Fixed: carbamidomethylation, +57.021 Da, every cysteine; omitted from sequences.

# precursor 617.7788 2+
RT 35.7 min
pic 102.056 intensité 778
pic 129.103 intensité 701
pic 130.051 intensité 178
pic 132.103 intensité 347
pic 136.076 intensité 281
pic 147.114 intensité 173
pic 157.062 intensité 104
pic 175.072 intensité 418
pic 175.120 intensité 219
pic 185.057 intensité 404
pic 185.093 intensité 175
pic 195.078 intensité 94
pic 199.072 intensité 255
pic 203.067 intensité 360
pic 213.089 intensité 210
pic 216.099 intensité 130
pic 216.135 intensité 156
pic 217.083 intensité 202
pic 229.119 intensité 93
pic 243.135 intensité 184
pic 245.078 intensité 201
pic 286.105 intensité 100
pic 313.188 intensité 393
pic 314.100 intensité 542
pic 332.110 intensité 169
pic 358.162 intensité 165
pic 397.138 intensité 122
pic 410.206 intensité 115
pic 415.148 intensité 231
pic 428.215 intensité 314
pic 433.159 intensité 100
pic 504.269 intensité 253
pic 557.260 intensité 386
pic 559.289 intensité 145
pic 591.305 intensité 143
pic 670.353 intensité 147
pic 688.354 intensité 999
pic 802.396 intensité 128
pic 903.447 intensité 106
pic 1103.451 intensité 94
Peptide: DSETNPSKDEL
Estimated probability: 0.99
Modifications: none
Chemical formula: C49H79N13O24
Mass error: +5.6 ppm
Share of listed intensity explained: 74%
Backbone bonds with an ion: 7 of 10
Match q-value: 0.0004
Protein: Peptidyl-prolyl cis-trans isomerase (cypB, A0A8H6F4I1)
Position in protein: 219-229
Measured neutral mass: 1233.543 Da
Stretches of unproven order: D1-S2, K8-E10
Fragment assignments: E immonium at 102.056, y1+ at 132.103, a2+ at 175.072, b2-H2O+ at 185.057, int(PS) at 185.093, int(SE-H2O) at 199.072, b2+ at 203.067, int(TN) at 216.099, int(SK) at 216.135, int(SE) at 217.083, y2-H2O+ at 243.135, int(DE) at 245.078, int(PSK) at 313.188, b3-H2O+ at 314.100, b3+ at 332.110, y3-H2O+ at 358.162, b4-H2O+ at 415.148, int(PSKD) at 428.215, b4+ at 433.159, y4+ at 504.269, int(PSKDE) at 557.260, y5+ at 591.305, y6+ at 688.354, y7+ at 802.396, y8+ at 903.447, b10+ at 1103.451

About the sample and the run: Species: Candida albicans. Cleavage enzyme: trypsin. These are HCD spectra acquired on LTQ Orbitrap Elite.